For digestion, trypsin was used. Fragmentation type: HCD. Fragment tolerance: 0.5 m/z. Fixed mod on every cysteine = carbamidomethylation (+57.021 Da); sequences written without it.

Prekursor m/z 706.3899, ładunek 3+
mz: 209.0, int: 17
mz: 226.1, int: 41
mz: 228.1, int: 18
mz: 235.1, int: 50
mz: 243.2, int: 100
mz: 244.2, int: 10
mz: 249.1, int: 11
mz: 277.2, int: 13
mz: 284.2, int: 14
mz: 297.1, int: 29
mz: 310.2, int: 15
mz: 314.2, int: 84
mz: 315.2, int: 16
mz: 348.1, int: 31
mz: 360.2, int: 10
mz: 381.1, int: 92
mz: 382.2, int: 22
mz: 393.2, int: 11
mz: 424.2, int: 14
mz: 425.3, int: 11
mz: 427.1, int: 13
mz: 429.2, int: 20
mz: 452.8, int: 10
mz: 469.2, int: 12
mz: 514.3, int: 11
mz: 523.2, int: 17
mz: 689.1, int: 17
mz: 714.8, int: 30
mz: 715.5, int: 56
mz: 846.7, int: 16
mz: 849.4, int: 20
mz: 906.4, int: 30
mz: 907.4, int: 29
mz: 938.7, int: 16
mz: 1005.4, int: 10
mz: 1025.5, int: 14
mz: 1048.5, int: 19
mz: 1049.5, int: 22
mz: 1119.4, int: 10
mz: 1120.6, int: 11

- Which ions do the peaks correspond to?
  226.1 b(2)-NH3; 243.2 b(2); 284.2 y(2); 297.1 b(3)-NH3; 314.2 b(3); 381.1 y(3); 382.2 y(3) isotope; 427.1 b(4); 714.8 y(14)++; 849.4 y(8); 906.4 y(9); 1005.4 y(10); 1119.4 y(11)

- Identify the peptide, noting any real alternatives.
  * NQALYVPVLNVGPAGKDPHK | 99%